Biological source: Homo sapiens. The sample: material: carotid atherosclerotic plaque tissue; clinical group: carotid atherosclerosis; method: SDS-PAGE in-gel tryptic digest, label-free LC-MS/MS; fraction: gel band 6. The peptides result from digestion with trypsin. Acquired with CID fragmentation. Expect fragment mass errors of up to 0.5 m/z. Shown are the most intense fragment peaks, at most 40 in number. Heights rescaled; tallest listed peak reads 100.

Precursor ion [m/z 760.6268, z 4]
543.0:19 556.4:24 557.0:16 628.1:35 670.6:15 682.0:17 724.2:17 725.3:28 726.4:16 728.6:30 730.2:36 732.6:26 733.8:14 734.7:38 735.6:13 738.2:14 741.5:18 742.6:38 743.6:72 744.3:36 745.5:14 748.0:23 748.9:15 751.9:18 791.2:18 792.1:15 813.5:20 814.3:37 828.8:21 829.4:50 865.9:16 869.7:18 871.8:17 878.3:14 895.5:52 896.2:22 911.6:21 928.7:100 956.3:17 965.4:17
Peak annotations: 670.6 -> y6; 911.6 -> y8; 813.5 -> y14 2+; 878.3 -> y15 2+; 895.5 -> y23 3+; 556.4 -> b5
Top hit: EKVAQLEAQC[Carbamidomethyl]QEPC[Propionamide]KDTVQIHDITGK - 0.30; or other - 0.70